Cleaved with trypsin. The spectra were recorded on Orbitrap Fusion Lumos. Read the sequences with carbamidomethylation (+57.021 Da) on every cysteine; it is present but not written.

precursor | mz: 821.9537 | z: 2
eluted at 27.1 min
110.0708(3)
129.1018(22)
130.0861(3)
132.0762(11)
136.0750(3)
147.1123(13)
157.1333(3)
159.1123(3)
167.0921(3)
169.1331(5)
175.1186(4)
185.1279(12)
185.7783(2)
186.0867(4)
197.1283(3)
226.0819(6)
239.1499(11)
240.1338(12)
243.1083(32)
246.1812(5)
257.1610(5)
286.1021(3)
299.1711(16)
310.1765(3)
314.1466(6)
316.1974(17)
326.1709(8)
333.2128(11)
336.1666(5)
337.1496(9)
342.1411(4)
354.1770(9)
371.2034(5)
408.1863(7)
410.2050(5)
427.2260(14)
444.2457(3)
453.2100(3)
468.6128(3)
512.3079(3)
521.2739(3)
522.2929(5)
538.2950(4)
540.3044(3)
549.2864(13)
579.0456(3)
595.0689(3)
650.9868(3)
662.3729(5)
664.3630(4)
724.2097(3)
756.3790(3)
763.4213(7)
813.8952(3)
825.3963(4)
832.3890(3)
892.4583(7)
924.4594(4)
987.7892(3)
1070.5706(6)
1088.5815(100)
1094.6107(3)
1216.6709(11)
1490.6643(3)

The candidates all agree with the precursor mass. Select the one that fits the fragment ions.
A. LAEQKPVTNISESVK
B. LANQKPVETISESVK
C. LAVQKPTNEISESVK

Selected: B, LANQKPVETISESVK. How many b and y ions does each candidate match? 7 for A, 13 for B and 7 for C.

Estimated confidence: 99%
Fragment ions:
129.1018: y1-18
130.0861: y1-17
147.1123: y1
157.1333: a2
169.1331: internal PV-28
185.1279: b2
186.0867: internal AN
197.1283: internal PV
243.1083: internal NQ
246.1812: y2
257.1610: internal QK
299.1711: b3
314.1466: internal ANQ
326.1709: internal PVE
333.2128: y3
371.2034: internal NQK
410.2050: b4-17
427.2260: b4
444.2457: y4-18
538.2950: b5-17
540.3044: internal PVETI
549.2864: y5
662.3729: y6
664.3630: y12-17^2
763.4213: y7
892.4583: y8
1070.5706: y10-18
1088.5815: y10
1094.6107: b10
1216.6709: y11